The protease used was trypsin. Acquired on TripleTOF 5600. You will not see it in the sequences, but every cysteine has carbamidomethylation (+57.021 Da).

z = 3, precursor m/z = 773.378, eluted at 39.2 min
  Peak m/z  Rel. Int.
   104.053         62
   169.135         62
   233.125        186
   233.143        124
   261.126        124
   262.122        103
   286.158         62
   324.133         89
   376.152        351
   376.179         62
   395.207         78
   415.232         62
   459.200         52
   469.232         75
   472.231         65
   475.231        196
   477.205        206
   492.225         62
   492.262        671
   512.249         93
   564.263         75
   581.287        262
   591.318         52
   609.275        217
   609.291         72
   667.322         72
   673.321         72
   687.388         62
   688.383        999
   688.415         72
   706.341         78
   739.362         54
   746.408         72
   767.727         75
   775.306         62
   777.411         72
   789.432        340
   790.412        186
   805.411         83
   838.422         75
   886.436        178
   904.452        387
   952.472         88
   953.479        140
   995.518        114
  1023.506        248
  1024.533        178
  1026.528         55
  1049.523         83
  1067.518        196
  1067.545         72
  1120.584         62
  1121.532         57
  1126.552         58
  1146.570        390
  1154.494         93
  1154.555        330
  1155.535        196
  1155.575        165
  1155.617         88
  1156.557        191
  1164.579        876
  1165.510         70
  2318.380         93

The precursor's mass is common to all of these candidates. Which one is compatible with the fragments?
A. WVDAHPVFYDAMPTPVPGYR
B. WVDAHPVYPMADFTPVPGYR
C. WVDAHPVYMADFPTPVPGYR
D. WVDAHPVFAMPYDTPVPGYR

Best fit: D

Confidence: near certain
Annotation: y3 +GYR at 395.207; y4 +P at 492.262; y5 +V at 591.318; y6 +P at 688.383; y7 +T at 789.432; y8 +D at 904.452; y9 +Y at 1067.518; y10 +P at 1164.579; b2 +WV at 286.158; b4 +DA at 472.231; b5 +H at 609.275; b6 +P at 706.341; b7 +V at 805.411; b8 +F at 952.472; b9 +A at 1023.506; b9^2+ at 512.249; b10 +M at 1154.555; y4-NH3 at 475.231; y8-H2O at 886.436; y9-H2O at 1049.523; y10-H2O at 1146.570; b17-H2O^2+ at 953.479; a5 at 581.287; a7 at 777.411; a9 at 995.518; a10 at 1126.552; int PY at 261.126; int DAH at 324.133; int PYD at 376.152; int PYDT at 477.205; int PYDTPV at 673.321; imm. M at 104.053